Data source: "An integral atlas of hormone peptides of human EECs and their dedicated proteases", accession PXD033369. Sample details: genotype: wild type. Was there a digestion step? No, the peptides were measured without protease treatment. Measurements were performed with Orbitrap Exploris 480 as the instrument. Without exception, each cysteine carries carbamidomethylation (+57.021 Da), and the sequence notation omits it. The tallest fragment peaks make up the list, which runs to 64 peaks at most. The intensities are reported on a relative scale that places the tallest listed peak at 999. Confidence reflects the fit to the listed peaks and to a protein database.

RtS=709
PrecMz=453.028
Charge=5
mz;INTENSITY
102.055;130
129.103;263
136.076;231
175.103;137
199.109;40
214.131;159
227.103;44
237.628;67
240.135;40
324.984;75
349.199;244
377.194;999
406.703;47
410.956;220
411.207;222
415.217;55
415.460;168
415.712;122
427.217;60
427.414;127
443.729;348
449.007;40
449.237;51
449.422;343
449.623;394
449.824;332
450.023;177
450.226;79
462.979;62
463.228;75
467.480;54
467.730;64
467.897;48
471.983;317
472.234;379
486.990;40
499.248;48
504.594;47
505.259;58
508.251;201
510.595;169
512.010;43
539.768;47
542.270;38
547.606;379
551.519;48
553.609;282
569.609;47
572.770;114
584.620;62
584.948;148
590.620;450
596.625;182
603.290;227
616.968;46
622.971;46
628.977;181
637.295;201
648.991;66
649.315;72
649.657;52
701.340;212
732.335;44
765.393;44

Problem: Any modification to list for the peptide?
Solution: Modifications to report: none.

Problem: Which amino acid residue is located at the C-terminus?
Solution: Glutamate, symbol E.

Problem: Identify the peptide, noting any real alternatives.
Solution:
* RGYPEEKKEEEGSANRRPE | 0.99

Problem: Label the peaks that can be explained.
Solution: 415.217 = y7++, 443.729 = y8++, 508.251 = y9++, 572.770 = y10++, 637.295 = y11++, 701.340 = y12++, 467.897 = y12+++, 765.393 = y13++, 510.595 = y13+++, 553.609 = y14+++, 596.625 = y15+++, 628.977 = y16+++, 214.131 = b2, 377.194 = b3, 237.628 = b4++, 603.290 = b5, 732.335 = b6, 227.103 = y2-H2O, 406.703 = y7-NH3++, 499.248 = y9-H2O++, 349.199 = a3, 449.422 = precursor-H2O^5, 449.623 = precursor-NH3^5, 102.055 = imm. E, 136.076 = imm. Y, 449.824 = precursor-NH3^5 iso1, 450.023 = precursor-NH3^5 iso2, 450.226 = precursor-NH3^5 iso3